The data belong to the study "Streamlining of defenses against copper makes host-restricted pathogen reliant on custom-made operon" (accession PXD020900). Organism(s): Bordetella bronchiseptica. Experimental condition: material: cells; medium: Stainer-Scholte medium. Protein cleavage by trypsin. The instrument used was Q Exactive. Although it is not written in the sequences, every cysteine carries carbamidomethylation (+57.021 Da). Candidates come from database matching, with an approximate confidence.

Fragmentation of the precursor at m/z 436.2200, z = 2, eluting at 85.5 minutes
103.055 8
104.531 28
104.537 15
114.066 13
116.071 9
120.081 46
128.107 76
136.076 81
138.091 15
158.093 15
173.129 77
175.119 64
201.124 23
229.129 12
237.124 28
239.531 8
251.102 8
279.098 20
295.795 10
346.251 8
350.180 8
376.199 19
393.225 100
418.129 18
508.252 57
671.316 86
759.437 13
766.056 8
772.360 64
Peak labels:
m/z 120.081: immonium F
m/z 136.076: immonium Y
m/z 158.093: y1-NH3
m/z 173.129: a2
m/z 175.119: y1
m/z 201.124: b2
m/z 229.129: y2-NH3
m/z 251.102: int. YD-CO
m/z 279.098: int. YD
m/z 376.199: y3-NH3
m/z 393.225: y3
m/z 508.252: y4
m/z 671.316: y5
m/z 772.360: y6
Match: VTYDFAR [99%]
Modifications: none
Explained intensity: 72%
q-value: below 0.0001
Species: Bordetella bronchiseptica
Measured neutral mass: 870.425 Da